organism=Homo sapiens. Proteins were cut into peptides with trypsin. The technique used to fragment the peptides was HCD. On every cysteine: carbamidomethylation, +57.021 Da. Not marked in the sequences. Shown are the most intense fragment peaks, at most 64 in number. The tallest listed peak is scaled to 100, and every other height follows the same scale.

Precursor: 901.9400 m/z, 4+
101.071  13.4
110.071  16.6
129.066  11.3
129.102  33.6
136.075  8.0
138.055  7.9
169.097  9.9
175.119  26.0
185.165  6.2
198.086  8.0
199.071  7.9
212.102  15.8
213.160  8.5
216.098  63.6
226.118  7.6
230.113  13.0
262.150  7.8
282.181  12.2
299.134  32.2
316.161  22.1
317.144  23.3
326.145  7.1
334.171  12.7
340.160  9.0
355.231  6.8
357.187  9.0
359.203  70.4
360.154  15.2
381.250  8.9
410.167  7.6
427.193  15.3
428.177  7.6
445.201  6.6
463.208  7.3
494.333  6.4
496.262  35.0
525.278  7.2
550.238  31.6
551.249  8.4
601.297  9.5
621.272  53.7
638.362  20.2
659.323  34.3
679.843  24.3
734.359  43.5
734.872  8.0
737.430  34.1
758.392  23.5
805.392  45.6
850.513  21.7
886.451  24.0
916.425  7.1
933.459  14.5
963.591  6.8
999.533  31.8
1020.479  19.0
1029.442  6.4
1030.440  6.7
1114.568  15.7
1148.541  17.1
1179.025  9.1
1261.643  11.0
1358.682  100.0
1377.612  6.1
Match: KNNPAIVIIGNN(deam)GQIHYDHQNDGASQALASCQR
ID confidence: about even
Close rivals: KNNPAIVIIGNNGQ(deam)IHYDHQNDGASQALASCQR [less likely]; KNNPAIVIIGN(deam)NGQIHYDHQNDGASQALASCQR [less likely]
The peaks do not settle the modification site.
Source protein: Protein ERGIC-53 (LMAN1, P49257)
Protein's organism: Homo sapiens
Neutral mass: 3603.731 Da
Explained peaks (top candidate): 216.10 internal GAS | 621.27 y5+ | 805.39 y7+ | 734.36 y6+ | 737.43 b7+ | 550.24 y4+ | 175.12 y1+ | 850.51 b8+ | 638.36 b6+ | 1020.48 y9+ | 1148.54 y11+ | 110.07 H immonium | 1114.57 b20++ | 933.46 y8+ | 101.07 Q immonium | 282.18 internal PAI | 357.19 b3+ | 340.16 b3-NH3+ | 381.25 internal PAIV | 198.09 internal GAS-H2O | 136.08 Y immonium | 226.12 b2-NH3+ | 463.21 y3+ | 525.28 b5+ | 916.43 y8-NH3+ | 326.15 internal NNP | 963.59 b9+ | 1029.44 y18++ | 494.33 internal PAIVI | 1377.61 y13+